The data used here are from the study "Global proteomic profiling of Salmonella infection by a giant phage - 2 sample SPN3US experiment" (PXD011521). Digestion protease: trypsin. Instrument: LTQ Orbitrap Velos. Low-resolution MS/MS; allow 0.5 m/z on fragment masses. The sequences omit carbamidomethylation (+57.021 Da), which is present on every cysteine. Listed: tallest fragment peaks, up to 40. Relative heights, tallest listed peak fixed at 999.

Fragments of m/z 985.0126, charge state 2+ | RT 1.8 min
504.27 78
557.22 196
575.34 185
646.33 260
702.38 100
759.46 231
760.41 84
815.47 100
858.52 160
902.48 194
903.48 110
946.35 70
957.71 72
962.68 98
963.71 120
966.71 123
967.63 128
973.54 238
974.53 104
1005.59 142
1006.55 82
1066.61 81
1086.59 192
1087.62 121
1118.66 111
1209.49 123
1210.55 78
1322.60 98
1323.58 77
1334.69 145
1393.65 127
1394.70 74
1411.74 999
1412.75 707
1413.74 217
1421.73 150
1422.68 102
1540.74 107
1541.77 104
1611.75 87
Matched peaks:
ion	m/z
y13	1411.74
y13 M+1	1412.75
y9	973.54
b5	557.22
y8	902.48
y10	1086.59
y13-H2O	1393.65
y10 M+1	1087.62
y8 M+1	903.48
y14	1540.74
y14 M+1	1541.77
y9 M+1	974.53
y7	815.47
y6	702.38
y15	1611.75
b10	1066.61
Top candidate: ENIAEPDILASLDELIGR as its M+1 isotope [90%]; GDNFISSELFVLAALESR as its M+1 isotope [5%]
Elemental formula: C85H142N22O31; Intensity explained: 54%; Observed mass: 1968.011 Da (M+1 peak)